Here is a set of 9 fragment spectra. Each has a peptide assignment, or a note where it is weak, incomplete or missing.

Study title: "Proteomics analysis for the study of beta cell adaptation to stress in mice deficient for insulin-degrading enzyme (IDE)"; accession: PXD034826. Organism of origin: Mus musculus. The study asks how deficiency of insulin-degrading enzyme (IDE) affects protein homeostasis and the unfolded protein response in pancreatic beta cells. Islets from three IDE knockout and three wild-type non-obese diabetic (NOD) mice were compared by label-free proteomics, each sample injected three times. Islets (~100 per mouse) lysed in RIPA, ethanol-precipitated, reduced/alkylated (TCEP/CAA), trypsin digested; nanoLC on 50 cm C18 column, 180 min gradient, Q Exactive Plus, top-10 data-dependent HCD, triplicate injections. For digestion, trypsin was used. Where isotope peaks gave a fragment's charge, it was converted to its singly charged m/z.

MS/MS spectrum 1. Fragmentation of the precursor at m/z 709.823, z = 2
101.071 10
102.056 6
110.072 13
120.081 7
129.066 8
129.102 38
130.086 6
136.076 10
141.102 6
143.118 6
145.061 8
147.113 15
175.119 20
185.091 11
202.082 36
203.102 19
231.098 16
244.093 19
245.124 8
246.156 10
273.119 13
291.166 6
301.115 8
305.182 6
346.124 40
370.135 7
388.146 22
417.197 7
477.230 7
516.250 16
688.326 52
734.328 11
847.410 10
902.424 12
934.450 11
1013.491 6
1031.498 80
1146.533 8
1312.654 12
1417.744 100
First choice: SGGADPSLQ[Deamidated]QGEGSK
Posterior probability: 0.50
Could also be: SGGADPSLQQ[Deamidated]GEGSK, 0.50
Positional isomers that this scan does not fully resolve.
Observed mass: 1417.631 Da
Annotation, taking the likeliest candidate: {"y1 +K": 147.113, "y3 +GS": 291.166, "y5 +GE": 477.230, "y7 +Q[Deamidated]Q": 734.328, "y8 +L": 847.410, "y9 +S": 934.450, "y10 +P": 1031.498, "y10++": 516.250, "y11 +D": 1146.533, "b2 +SG": 145.061, "b3 +G": 202.082, "b4 +A": 273.119, "b5 +D": 388.146, "y1-H2O": 129.102, "y1-NH3": 130.086, "y10-H2O": 1013.491, "b5-H2O": 370.135, "a4": 245.124, "int. GAD": 244.093, "int. GGAD": 301.115, "Q immonium": 101.071, "E immonium": 102.056}

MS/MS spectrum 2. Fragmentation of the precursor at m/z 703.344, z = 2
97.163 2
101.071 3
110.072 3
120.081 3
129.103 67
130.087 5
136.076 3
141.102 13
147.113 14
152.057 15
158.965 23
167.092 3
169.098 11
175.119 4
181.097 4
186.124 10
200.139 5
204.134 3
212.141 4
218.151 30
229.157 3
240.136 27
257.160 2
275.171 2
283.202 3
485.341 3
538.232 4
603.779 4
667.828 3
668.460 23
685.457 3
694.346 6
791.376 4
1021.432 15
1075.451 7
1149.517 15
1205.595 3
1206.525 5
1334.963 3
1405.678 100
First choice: [Carbamidomethyl]-AKKDDTDDEIAK
Posterior probability: 0.45
Could also be: AK[Carbamidomethyl]KDDTDDEIAK, 0.25
Positional isomers that this scan does not fully resolve.
Observed mass: 1404.673 Da
Annotation, taking the likeliest candidate: {"y1 +K": 147.113, "y2 +A": 218.151, "y7": 791.376, "y9 +DD": 1021.432, "y10 +K": 1149.517, "b2 +[Carbamidomethyl]-AK": 257.160, "b9": 1075.451, "b9++": 538.232, "y1-H2O": 129.103, "y1-NH3": 130.087, "y2-H2O": 200.139, "b2-NH3": 240.136, "a1": 101.071, "precursor-H2O++": 694.346, "precursor": 1405.678}

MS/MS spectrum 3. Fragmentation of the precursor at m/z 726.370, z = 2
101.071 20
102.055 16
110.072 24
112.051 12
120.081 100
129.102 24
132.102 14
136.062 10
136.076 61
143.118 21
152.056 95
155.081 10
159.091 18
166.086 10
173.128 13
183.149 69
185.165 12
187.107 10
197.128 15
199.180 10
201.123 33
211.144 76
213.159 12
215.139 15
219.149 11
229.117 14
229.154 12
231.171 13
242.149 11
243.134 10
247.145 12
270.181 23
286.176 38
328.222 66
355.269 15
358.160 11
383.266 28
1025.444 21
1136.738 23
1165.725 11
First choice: VFYEEELDVPLV
Posterior probability: 0.75
Observed mass: 1450.725 Da
Annotation: {"y2 +LV": 231.171, "y3 +P": 328.222, "b2 +VF": 247.145, "b8": 1025.444, "y2-H2O": 213.159, "a2": 219.149, "int. ELD": 358.160, "E immonium": 102.055, "F immonium": 120.081, "Y immonium": 136.076}

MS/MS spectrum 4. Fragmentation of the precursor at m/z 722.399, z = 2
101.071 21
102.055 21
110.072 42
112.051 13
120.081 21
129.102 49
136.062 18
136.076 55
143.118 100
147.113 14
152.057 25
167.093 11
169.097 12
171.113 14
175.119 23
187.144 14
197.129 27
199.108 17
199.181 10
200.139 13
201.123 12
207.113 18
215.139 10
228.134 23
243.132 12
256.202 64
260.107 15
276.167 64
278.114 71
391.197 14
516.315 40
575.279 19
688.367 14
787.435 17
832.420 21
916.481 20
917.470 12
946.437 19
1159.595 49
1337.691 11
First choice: VC[Carbamidomethyl]EEIAIIPSK[Carbamidomethyl]K
Posterior probability: 0.40
Observed mass: 1442.783 Da
Annotation: {"y1 +K": 147.113, "y4 +PSK[Carbamidomethyl]": 516.315, "b2 +VC[Carbamidomethyl]": 260.107, "y1-H2O": 129.102, "E immonium": 102.055}

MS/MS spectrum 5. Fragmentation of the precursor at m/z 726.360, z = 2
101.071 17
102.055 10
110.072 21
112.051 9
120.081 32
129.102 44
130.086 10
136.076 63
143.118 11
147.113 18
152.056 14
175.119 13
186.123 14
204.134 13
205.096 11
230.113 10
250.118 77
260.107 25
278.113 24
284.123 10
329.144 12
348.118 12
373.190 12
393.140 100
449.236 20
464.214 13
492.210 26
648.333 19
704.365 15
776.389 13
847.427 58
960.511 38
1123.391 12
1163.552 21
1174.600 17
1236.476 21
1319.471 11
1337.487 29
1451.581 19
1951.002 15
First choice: [Carbamidomethyl]-GYDVIAQAQSGTGK
Posterior probability: 0.65
Observed mass: 1450.705 Da
Annotation: {"y1 +K": 147.113, "y2 +G": 204.134, "y5 +SGT": 449.236, "y7 +AQ": 648.333, "y8 +Q": 776.389, "y9 +A": 847.427, "y10 +I": 960.511, "y12 +DV": 1174.600, "b2 +[Carbamidomethyl]-GY": 278.113, "b3 +D": 393.140, "b4 +V": 492.210, "y1-H2O": 129.102, "y1-NH3": 130.086, "y2-H2O": 186.123, "a2": 250.118, "a4": 464.214, "Q immonium": 101.071, "Y immonium": 136.076}

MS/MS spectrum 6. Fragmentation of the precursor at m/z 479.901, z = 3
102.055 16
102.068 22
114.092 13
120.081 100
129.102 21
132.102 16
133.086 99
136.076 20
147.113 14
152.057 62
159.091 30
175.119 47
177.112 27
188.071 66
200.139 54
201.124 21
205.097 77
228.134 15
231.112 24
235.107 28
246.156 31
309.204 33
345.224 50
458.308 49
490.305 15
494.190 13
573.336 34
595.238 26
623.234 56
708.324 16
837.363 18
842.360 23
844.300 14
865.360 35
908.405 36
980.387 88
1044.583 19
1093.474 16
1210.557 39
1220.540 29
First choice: NIVEEIEDLVAR with a calcium ion in place of two protons (+37.947 Da) (unlocalised)
Posterior probability: 0.90
Observed mass: 1436.681 Da
Annotation: {"y1 +R": 175.119, "y2 +A": 246.156, "y3 +V": 345.224, "y4 +L": 458.308, "y5 +D": 573.336, "y10": 1210.557, "b2 +NI": 228.134, "b4 +VE[Cation:Ca]": 494.190, "b5 +E": 623.234, "b7 +IE": 865.360, "b8 +D": 980.387, "b9 +L": 1093.474, "a2": 200.139, "a5": 595.238, "a7": 837.363, "E immonium": 102.055}

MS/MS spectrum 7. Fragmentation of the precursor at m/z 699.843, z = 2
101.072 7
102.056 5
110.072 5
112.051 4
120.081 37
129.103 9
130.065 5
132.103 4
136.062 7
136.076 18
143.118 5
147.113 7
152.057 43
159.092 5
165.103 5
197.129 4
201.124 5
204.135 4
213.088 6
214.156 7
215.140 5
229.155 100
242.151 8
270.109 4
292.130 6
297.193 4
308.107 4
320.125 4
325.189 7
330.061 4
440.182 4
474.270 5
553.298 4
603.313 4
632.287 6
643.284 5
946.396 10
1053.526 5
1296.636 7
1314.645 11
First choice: FC[Carbamidomethyl]PAGVYEFVPL
Posterior probability: 0.60
Observed mass: 1397.671 Da
Annotation: {"y1 +L": 132.103, "y2 +P": 229.155, "b2 +FC[Carbamidomethyl]": 308.107, "b6": 632.287, "int. VP": 197.129, "int. PAGV": 325.189, "int. YEF": 440.182, "E immonium": 102.056, "F immonium": 120.081, "Y immonium": 136.076}

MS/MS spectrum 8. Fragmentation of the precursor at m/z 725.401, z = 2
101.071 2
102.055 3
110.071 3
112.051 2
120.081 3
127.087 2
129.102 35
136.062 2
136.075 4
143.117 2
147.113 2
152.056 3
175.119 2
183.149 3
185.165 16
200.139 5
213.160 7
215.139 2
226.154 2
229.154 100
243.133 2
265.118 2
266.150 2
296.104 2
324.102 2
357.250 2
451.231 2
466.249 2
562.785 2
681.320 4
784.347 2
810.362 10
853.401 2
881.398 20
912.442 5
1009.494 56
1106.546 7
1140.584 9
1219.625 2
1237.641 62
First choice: VIPPAGQTEEAKPI
Posterior probability: 0.60
Observed mass: 1448.787 Da
Annotation: {"y2 +PI": 229.154, "y3 +K": 357.250, "y11": 1140.584, "y12 +P": 1237.641, "b2 +VI": 213.160, "y12-H2O": 1219.625, "a2": 185.165, "int. AK": 200.139, "int. KP": 226.154, "int. PPA": 266.150, "int. PPAGQ": 451.231, "Q immonium": 101.071, "E immonium": 102.055}

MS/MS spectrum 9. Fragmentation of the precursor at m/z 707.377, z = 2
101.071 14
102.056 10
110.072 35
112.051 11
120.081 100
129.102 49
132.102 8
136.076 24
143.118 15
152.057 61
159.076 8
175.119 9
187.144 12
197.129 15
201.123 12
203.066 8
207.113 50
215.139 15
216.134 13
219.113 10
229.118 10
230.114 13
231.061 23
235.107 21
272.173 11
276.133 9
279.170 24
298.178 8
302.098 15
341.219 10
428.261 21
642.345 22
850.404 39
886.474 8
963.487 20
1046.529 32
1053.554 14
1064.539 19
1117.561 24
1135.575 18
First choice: DDASKPVHLTAFL
Posterior probability: 0.90
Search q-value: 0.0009
Observed mass: 1412.739 Da
Order taken from the database: S4-H8
Annotation: {"y1 +L": 132.102, "y2 +F": 279.170, "b2 +DD": 231.061, "b3 +A": 302.098, "b8": 850.404, "b9 +L": 963.487, "b10 +T": 1064.539, "b11 +A": 1135.575, "b10-H2O": 1046.529, "b11-H2O": 1117.561, "a2": 203.066, "int. AS": 159.076, "int. LT-CO": 187.144, "int. PV": 197.129, "int. LT": 215.139, "int. SK": 216.134, "int. AF": 219.113, "H immonium": 110.072, "F immonium": 120.081}